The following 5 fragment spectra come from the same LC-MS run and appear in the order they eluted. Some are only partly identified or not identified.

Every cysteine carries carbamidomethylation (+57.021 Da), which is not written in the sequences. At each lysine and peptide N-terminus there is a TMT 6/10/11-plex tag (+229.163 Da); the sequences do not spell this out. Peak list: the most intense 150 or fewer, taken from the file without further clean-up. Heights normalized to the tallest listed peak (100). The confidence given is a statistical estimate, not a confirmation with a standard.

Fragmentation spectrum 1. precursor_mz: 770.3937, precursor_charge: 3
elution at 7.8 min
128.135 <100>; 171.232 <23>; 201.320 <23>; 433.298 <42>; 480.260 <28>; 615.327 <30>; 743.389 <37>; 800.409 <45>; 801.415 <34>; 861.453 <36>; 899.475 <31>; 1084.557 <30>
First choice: GEAGAQGVQGPP(ox)GPP(ox)GEEGK
Match confidence: 0.35
Other possibilities: none in contention
Ion assignments: 433.298 is y2, 861.453 is y6, 615.327 is b5, 743.389 is b6, 800.409 is b7, 899.475 is b8, 1084.557 is b10, 128.135 is tag reporter, 801.415 is b7 13C

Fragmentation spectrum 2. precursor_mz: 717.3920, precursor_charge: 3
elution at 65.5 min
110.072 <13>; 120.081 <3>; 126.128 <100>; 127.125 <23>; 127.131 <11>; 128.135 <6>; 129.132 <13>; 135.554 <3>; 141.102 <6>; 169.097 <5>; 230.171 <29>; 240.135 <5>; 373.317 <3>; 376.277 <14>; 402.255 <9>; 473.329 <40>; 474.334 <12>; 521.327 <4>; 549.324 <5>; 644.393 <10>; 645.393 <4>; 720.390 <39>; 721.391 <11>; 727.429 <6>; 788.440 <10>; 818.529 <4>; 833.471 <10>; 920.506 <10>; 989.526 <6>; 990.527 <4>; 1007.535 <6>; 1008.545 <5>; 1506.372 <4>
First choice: ATFGNLSSPAAIM(ox)GNPK
Match confidence: 0.70
Other possibilities: ATFGNLSSP(ox)AAIMGNPK (prob. 0.25)
These differ only in where the modification sits.
Ion assignments under the best match: 376.277 is y1, 473.329 is y2, 644.393 is y4, 402.255 is b2, 549.324 is b3, 720.390 is b5, 833.471 is b6, 920.506 is b7, 1007.535 is b8, 727.429 is y5-CH4SO, 989.526 is b8-H2O, 521.327 is a3, 141.102 is int(PA-CO), 169.097 is int(PA), 240.135 is int(PAA), 120.081 is immonium F, 230.171 is tag ion, 126.128 is tag reporter, 127.125 is tag reporter, 127.131 is tag reporter, 128.135 is tag reporter, 129.132 is tag reporter, 474.334 is y2 13C, 645.393 is y4 13C, 721.391 is b5 13C, 990.527 is b8-H2O 13C, 1008.545 is b8 13C

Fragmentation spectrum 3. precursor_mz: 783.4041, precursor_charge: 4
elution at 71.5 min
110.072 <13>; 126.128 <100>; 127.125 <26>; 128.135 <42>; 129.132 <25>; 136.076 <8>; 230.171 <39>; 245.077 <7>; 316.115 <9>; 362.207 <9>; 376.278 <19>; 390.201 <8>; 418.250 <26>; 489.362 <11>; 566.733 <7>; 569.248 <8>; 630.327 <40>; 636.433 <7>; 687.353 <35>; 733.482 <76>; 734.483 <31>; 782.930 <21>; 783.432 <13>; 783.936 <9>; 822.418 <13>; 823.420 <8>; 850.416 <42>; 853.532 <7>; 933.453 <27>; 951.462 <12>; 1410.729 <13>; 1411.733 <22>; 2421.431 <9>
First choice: STPN(deam)GYTLDEAIQTGVDNPGHPFIK
Match confidence: 0.90
Other possibilities: none in contention
Precursor mass error: -4.8 ppm; Share of listed intensity explained: 83%; Protein's organism: Danio rerio
Ion assignments: 376.278 is y1, 489.362 is y2, 636.433 is y3, 733.482 is y4, 418.250 is b2, 630.327 is b4, 687.353 is b5, 850.416 is b6, 951.462 is b7, 933.453 is b7-H2O, 822.418 is a6, 245.077 is int(DE), 316.115 is int(DEA), 110.072 is immonium H, 136.076 is immonium Y, 230.171 is tag ion, 126.128 is tag reporter, 127.125 is tag reporter, 128.135 is tag reporter, 129.132 is tag reporter, 734.483 is y4 13C, 823.420 is a6 13C

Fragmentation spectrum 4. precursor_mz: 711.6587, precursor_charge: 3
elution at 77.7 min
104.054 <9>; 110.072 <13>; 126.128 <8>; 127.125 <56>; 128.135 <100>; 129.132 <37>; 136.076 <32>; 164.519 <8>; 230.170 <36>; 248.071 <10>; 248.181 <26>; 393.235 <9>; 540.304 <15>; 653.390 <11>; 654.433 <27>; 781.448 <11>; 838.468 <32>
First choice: YFIQGMGYMASSCMTR isolated at M+1
Match confidence: 0.90
Other possibilities: none in contention
Share of listed intensity explained: 83%; Protein's organism: Danio rerio
Ion assignments: 393.235 is b1, 540.304 is b2, 653.390 is b3, 781.448 is b4, 838.468 is b5, 248.071 is int(SC), 104.054 is immonium M, 136.076 is immonium Y, 230.170 is tag ion, 126.128 is tag reporter, 127.125 is tag reporter, 128.135 is tag reporter, 129.132 is tag reporter

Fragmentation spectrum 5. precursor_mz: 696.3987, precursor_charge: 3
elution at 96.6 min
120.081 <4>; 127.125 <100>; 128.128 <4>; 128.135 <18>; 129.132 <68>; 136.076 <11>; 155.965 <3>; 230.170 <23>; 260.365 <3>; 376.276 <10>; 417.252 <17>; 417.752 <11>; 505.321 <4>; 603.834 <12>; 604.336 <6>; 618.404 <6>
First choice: MKDIMEYVIEK isolated at M+1
Match confidence: 0.99
Other possibilities: none in contention
Share of listed intensity explained: 96%; Protein's organism: Danio rerio
Ion assignments: 376.276 is y1, 505.321 is y2, 618.404 is y3, 417.252 is b3²⁺, 603.834 is b6²⁺, 136.076 is immonium Y, 230.170 is tag ion, 127.125 is tag reporter, 128.128 is tag reporter, 128.135 is tag reporter, 129.132 is tag reporter, 417.752 is b3²⁺ 13C, 604.336 is b6²⁺ 13C

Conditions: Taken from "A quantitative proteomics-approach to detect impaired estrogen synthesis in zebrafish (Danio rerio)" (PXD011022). This one is from Danio rerio. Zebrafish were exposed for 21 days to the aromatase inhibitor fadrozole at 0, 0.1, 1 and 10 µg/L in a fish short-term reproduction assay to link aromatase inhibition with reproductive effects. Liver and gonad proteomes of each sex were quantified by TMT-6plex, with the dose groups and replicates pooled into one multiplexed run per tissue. Experimental condition: material: liver; time: 21 days exposure. The proteins underwent trypsin digestion. MS/MS acquired on Q Exactive.